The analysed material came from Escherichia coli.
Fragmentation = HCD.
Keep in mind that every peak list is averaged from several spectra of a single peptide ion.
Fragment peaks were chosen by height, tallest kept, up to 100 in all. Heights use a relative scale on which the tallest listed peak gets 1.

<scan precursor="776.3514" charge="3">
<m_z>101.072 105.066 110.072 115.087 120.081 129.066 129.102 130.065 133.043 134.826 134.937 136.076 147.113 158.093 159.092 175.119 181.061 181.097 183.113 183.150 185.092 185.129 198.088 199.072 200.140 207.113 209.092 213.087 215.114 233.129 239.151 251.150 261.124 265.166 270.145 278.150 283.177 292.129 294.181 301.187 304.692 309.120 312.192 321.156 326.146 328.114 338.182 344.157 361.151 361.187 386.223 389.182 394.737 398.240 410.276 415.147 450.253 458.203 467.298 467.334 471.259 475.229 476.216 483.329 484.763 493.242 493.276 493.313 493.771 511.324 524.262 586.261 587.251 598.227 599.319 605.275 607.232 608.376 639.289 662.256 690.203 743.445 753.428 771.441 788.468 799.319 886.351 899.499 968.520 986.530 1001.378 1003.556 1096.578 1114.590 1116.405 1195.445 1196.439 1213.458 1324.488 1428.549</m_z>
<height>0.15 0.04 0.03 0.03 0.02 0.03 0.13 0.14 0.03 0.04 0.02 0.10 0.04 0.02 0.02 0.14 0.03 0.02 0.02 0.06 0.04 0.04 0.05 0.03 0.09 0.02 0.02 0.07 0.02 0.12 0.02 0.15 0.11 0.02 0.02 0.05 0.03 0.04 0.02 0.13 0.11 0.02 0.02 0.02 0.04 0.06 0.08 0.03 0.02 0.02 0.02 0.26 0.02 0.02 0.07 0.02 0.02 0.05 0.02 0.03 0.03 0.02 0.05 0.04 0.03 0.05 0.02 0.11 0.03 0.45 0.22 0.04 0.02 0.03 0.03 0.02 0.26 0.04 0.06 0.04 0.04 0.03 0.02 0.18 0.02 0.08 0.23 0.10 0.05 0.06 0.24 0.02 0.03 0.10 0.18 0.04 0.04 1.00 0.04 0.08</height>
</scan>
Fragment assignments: immonium Q at 101.07 | immonium C(cam) at 133.04 | immonium Y at 136.08 | y1-NH3 at 158.09 | immonium W at 159.09 | y1 at 175.12 | b2-NH3 at 183.11 | internal-PD-CO at 185.09 | b2 at 200.14 | internal-PD at 213.09 | internal-PY-CO at 233.13 | internal-PY at 261.12 | internal-ATP at 270.15 | b3-H2O at 283.18 | internal-YQ at 292.13 | internal-TPL-H2O at 294.18 | b3 at 301.19 | b6^2 at 304.69 | internal-TPL at 312.19 | y2-NH3 at 321.16 | internal-QSQ-H2O at 326.15 | internal-PDD at 328.11 | y2 at 338.18 | internal-QSQ at 344.16 | b7^2 at 386.22 | internal-PYQ at 389.18 | b4 at 398.24 | internal-PDDS at 415.15 | b8^2 at 450.25 | internal-PLPY at 471.26 | internal-PYQS at 476.22 | a5 at 483.33 | b9-H2O^2 at 484.76 | b5-H2O at 493.31 | b9^2 at 493.77 | b5 at 511.32 | y3 at 524.26 | y9-H2O^2 at 598.23 | internal-PLPYQ at 599.32 | y9^2 at 607.23 | b6 at 608.38 | y4 at 639.29 | y10-H2O^2 at 662.26 | internal-PDDSC[Carbamidomethyl]D at 690.20 | a7 at 743.45 | b7-H2O at 753.43 | b7 at 771.44 | y5 at 799.32 | y6 at 886.35 | b8 at 899.50 | b9-H2O at 968.52 | b9 at 986.53 | y7 at 1001.38 | b10-H2O at 1096.58 | b10 at 1114.59 | y8 at 1116.41 | y9-H2O at 1195.45 | y9-NH3 at 1196.44 | y9 at 1213.46 | y10-NH3 at 1324.49 | y11 at 1428.55
Top candidate: KATPLPYQSQPDDSC[Carbamidomethyl]DWYR [near certain]
PTMs: carbamidomethylation on C15
Intensity explained: 80%
Protein's organism: Escherichia coli
Order not shown by the fragments: K1-A2